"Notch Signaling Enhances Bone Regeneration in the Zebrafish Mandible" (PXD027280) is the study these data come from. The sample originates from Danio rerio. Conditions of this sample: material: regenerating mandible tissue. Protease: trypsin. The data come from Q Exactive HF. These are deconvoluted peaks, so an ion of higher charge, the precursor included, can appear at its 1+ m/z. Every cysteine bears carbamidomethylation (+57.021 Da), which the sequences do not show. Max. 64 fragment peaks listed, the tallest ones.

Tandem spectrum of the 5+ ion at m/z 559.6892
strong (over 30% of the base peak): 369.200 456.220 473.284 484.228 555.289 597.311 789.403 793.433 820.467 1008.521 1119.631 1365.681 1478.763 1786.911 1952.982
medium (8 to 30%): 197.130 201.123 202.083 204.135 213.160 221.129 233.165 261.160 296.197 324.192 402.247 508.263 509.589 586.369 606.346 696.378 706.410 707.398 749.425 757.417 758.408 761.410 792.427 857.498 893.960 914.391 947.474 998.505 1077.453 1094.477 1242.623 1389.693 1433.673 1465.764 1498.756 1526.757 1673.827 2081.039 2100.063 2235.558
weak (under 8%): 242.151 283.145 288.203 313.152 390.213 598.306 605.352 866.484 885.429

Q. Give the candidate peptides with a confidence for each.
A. SRPDVPHPDIQFHFLPSQVIDHGR
Confidence: 99%

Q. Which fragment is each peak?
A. 313.152 int. PSQ | 369.200 y_3 | 456.220 b_4 | 484.228 y_4 | 509.589 b_13 3+ | 555.289 b_5 | 597.311 y_5 | 696.378 y_6 | 761.410 a_7 | 789.403 b_7 | 893.960 b_15 2+ | 1008.521 y_9 | 1242.623 b_11 | 1389.693 b_12 | 1498.756 a_13 | 1526.757 b_13 | 1673.827 b_14 | 1786.911 b_15 | 1952.982 b_17-H2O | 2081.039 b_18-H2O

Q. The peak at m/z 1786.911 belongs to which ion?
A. Identity of m/z 1786.911: b_15 - the first 15 residues (SRPDVPHPDIQFHFL), charge 1+.

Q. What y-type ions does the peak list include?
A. y3, y4, y5, y6 and y9.

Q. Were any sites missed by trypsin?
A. Zero missed sites.

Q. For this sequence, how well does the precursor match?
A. A theoretical m/z of 559.6893 puts the error at -0.1 ppm.